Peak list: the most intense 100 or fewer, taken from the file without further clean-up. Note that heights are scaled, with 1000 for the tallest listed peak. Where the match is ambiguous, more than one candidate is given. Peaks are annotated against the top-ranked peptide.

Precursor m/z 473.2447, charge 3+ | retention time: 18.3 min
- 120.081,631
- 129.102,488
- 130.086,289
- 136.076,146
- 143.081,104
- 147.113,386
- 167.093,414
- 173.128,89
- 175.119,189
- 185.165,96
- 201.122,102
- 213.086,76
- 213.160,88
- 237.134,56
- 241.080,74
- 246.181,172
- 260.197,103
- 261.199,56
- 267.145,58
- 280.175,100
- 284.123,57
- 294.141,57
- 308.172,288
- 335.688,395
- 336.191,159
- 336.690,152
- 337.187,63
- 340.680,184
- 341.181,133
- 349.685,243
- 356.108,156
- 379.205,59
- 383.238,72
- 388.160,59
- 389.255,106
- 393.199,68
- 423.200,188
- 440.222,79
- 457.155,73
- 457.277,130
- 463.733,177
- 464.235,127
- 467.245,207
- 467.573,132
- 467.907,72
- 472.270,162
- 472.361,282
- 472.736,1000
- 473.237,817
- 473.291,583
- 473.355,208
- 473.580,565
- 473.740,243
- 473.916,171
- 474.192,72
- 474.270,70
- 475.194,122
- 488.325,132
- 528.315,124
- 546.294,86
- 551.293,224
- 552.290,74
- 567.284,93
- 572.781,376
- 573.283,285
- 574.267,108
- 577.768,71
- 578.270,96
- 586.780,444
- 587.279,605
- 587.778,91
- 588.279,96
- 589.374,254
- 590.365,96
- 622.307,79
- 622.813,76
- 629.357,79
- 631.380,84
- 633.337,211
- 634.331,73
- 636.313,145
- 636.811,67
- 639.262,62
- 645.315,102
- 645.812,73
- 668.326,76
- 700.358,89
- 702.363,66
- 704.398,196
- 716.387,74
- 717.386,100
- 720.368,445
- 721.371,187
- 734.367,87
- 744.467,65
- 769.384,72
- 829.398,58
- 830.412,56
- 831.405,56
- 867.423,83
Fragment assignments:
| m/z | ion |
|---|---|
| 147.11 | y1 +K |
| 246.18 | y2 +V |
| 383.24 | y3 +H |
| 633.34 | y5 +SY |
| 720.37 | y6 +S |
| 308.17 | b2 +H(+57.02)L |
| 423.20 | b3 +D |
| 551.29 | b4 +K |
| 349.69 | b5++ +F |
| 393.20 | b6++ +S |
| 586.78 | b9++ +SYH |
| 636.31 | b10++ +V |
| 129.10 | y1-H2O |
| 130.09 | y1-NH3 |
| 702.36 | y6-H2O |
| 267.15 | b4-H2O++ |
| 340.68 | b5-H2O++ |
| 577.77 | b9-H2O++ |
| 578.27 | b9-NH3++ |
| 167.09 | a1 |
| 280.18 | a2 |
| 467.25 | precursor-H2O+++ |
| 467.57 | precursor-NH3+++ |
| 237.13 | internal-HV |
| 388.16 | internal-SYH |
| 475.19 | internal-SSYH |
| 120.08 | immonium F |
| 136.08 | immonium Y |
| 341.18 | b5-H2O++ M+1 |
| 467.91 | precursor-NH3+++ M+1 |
| 587.28 | b9++ M+1 |
| 587.78 | b9++ M+2 |
| 588.28 | b9++ M+3 |
| 636.81 | b10++ M+1 |
| 721.37 | y6 M+1 |
Best match: H(+57.02)LDKFSSYHVK
Confidence in the match: 0.50
Could also be: (+57.02)-HLDKFSSYHVK - 0.35
Same sequence; the site is what is uncertain.
Measured neutral mass: 1416.712 Da

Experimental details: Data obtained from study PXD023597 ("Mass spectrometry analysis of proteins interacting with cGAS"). Sampled organism(s): Homo sapiens. Digest: trypsin. The mass spectrometer used was LTQ Orbitrap Elite, with HCD as the fragmentation method.